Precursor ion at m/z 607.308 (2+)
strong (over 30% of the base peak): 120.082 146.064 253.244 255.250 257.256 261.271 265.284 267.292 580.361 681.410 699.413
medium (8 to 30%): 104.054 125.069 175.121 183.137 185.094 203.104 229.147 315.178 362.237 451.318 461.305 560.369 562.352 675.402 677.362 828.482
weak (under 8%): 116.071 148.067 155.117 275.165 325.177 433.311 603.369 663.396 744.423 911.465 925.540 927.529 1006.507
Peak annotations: {"104.05": "immonium M", "120.08": "immonium F", "146.06": "a1", "433.31": "y1-H2O", "451.32": "y1", "562.35": "y2-H2O", "580.36": "y2", "663.40": "y3-H2O", "681.41": "y3", "828.48": "y4", "925.54": "y5"}
Interpretation: [Acetyl]-MDPFTEK[TMTpro]
Estimated confidence: confident
Not ruled out: none close
Elemental formula: C48[13C]7H85N9[15N]2O17S
Backbone bonds with an ion: 5 of 6
Precursor neutral mass: 1212.601 Da
Stretches of unproven order: M1-D2

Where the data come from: Taxonomy: Cricetulus griseus. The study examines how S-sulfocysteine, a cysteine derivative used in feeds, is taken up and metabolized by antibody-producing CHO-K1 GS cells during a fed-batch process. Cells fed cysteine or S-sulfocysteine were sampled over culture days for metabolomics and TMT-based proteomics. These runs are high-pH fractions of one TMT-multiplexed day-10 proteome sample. The sample: run type: fraction series; strain: CHO-K1 GS; material: cells; extract: tryptic peptides, high pH reversed-phase fraction; fraction: fraction 1. The protease used was trypsin. MS instrument: timsTOF Pro.